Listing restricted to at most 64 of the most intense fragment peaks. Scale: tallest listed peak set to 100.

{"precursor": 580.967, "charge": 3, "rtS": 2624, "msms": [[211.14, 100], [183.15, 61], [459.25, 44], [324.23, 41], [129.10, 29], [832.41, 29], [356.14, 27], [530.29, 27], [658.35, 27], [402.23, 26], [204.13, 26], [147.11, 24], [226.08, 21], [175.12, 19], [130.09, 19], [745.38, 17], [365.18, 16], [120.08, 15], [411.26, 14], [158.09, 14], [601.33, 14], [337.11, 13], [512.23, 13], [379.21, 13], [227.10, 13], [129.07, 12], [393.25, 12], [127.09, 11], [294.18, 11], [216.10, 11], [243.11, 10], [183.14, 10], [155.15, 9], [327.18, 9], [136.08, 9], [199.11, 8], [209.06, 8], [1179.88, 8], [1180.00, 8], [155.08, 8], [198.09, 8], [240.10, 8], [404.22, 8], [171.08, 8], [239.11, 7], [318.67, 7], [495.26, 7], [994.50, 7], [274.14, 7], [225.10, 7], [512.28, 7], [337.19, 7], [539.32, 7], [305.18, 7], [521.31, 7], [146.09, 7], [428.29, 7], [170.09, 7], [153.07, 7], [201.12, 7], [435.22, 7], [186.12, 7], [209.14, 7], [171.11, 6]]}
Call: (+26)-LALSQNQQSSGAAGPTGK
Estimated probability: 0.90
Calculated mass: 1739.8802 Da | Share of listed intensity explained: 64% | Backbone bonds with an ion: 14 of 17 | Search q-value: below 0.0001 | Source protein: Luc7-like protein 3 (LUC7L3, O95232) | Protein positions: 107-124 | Neutral mass: 1739.879 Da | Order not shown by the fragments: L1-A2, N6-Q8
Ions assigned:
ion	m/z
y1	147.11
y2	204.13
y3	305.18
y4	402.23
y5	459.25
y6	530.29
y7	601.33
y8	658.35
y9	745.38
y10	832.41
b2	211.14
b3	324.23
b4	411.26
b5	539.32
y1-H2O	129.10
y1-NH3	130.09
y2-H2O	186.12
y6-H2O	512.28
b4-H2O	393.25
b5-H2O	521.31
a2	183.15
int GP-CO	127.09
int GA	129.07
int GP	155.08
int PT-CO	171.11
int SQ-H2O	198.09
int PT	199.11
int LS	201.12
int SQ	216.10
int QN	243.11

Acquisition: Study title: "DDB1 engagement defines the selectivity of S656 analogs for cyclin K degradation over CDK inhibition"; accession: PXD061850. organism=Homo sapiens. The sample: strain: OCI-AML5; material: cells. Digest: trypsin. The spectra come from Q Exactive HF, and fragmentation was by HCD.